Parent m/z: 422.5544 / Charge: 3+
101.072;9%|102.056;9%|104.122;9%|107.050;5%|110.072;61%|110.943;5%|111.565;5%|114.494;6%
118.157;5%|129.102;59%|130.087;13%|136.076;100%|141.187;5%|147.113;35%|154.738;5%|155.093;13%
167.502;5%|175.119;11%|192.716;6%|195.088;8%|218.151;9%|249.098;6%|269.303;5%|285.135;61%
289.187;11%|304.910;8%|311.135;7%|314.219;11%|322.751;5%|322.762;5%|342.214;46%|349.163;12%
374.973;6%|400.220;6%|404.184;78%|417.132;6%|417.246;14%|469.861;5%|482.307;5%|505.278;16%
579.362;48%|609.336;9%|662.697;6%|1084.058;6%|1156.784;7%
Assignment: KGGVYSQEQAAK
How sure: 99%
Other possibilities: n/a
Modifications: none; Elemental formula: C54H88N16O19; Error: +0.2 ppm; Explained intensity: 44%; Cleavages seen: 6 of 11; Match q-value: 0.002; Precursor neutral mass: 1264.641 Da
Annotation: 101.072 = immonium Q | 102.056 = immonium E | 129.102 = y1-H2O | 130.087 = y1-NH3 | 136.076 = immonium Y | 147.113 = y1 | 218.151 = y2 | 289.187 = y3 | 314.219 = a4 | 342.214 = b4 | 400.220 = y4-NH3 | 417.246 = y4 | 505.278 = b5

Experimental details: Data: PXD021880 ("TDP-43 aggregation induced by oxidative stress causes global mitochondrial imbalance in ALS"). Sample organism: Mus musculus. The digesting enzyme was trypsin. Instrument used: Q Exactive HF. Processing: isotope clusters collapsed and converted to charge 1; other peaks left as measured.